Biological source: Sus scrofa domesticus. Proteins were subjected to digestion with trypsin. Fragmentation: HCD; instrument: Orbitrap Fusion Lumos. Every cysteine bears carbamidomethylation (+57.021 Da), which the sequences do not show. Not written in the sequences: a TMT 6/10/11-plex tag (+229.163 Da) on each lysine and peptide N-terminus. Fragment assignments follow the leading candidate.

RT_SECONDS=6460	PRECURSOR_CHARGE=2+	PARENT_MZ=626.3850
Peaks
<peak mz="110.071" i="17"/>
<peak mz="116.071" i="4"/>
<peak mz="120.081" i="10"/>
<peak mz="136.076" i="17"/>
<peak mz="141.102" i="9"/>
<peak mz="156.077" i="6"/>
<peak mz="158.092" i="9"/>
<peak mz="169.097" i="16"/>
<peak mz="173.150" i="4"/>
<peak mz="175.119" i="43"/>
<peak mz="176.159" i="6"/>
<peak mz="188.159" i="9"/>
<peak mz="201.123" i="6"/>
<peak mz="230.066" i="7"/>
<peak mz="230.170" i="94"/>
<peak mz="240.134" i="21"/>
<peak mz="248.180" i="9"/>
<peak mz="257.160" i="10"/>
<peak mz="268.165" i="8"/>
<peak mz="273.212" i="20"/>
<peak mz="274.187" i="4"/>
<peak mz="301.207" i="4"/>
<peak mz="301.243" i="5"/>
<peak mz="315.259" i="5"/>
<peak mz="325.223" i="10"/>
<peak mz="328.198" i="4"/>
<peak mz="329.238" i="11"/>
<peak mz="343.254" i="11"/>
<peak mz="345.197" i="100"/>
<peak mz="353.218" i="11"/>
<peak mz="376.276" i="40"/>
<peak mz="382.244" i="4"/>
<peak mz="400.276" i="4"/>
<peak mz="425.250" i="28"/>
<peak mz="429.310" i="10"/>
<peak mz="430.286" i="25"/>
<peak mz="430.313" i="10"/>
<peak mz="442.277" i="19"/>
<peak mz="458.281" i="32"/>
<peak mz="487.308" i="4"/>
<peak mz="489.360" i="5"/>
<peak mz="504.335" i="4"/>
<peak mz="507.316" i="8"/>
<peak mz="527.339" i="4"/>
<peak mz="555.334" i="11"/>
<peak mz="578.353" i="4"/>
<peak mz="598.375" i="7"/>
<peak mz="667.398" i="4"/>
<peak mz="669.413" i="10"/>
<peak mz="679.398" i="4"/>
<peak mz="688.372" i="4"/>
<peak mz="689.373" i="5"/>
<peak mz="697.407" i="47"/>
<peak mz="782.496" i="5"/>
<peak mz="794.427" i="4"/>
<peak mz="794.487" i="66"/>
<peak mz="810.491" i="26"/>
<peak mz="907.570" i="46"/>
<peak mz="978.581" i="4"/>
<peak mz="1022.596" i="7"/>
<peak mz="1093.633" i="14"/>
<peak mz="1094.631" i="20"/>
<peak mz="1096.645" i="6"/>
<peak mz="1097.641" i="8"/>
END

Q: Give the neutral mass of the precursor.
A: 1250.755 Da, obtained as 2 × (m/z − 1.00728).

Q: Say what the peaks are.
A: y1 at 175.12, y2 at 274.19, y4 at 442.28, y8 at 794.49, y9 at 907.57, b1 at 345.20, b2 at 458.28, b3 at 555.33, b5 at 697.41, b6 at 810.49, b8 at 978.58, y1-NH3 at 158.09, y2-NH3 at 257.16, y3-NH3 at 328.20, y4-NH3 at 425.25, b5-H2O at 679.40, a2 at 430.29, a3 at 527.34, a5 at 669.41, a6 at 782.50, int. PA-CO at 141.10, int. PA at 169.10, int. PAA at 240.13, int. PAV at 268.17, int. IPAA at 353.22, whole tag at 230.17

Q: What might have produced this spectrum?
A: DIPAALPAVR
Reliability: 99%
Could also be: -

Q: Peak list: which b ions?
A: b1, b2, b3, b5, b6 and b8.

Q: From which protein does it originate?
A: Protein YIPF3 (YIPF3, A0A0B8RZY4), residues 318 to 327.